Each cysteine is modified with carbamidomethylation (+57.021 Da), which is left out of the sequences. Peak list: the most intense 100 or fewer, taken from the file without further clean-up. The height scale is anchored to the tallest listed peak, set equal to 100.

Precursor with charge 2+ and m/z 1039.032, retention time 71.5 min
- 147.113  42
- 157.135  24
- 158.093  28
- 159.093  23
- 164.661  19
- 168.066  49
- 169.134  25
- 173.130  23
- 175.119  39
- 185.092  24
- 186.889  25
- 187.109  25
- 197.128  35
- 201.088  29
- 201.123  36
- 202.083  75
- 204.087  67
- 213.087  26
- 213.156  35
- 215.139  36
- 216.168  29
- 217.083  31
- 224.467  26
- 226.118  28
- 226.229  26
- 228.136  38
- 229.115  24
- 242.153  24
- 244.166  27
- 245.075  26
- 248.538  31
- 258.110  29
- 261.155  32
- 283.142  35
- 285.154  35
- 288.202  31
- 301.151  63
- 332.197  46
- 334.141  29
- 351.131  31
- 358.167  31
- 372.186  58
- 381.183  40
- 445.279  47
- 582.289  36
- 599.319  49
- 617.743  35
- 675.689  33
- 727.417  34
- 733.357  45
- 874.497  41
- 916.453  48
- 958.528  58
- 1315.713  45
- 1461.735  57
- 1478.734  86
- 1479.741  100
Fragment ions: [(147.11, "y1+"), (261.16, "y2+"), (332.20, "y3+"), (445.28, "y4+"), (958.53, "y9+"), (1478.73, "y14+"), (202.08, "b2+"), (301.15, "b3+"), (372.19, "b4+"), (599.32, "b6+"), (1461.74, "y14-NH3+"), (283.14, "b3-H2O+"), (582.29, "b6-NH3+"), (1479.74, "y14+ isotope")]
Leading candidate: NSVANIGQTAYAEALEIANK
Estimated probability: 0.90
PTMs: none; Monoisotopic mass: 2076.0487 Da; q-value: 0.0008; Observed mass: 2076.049 Da; Order not fixed by the main ion series: N1-S2, N5-I6, G7-Y11, A12-E16

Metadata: Cleaved with trypsin. MS/MS fragmentation: HCD.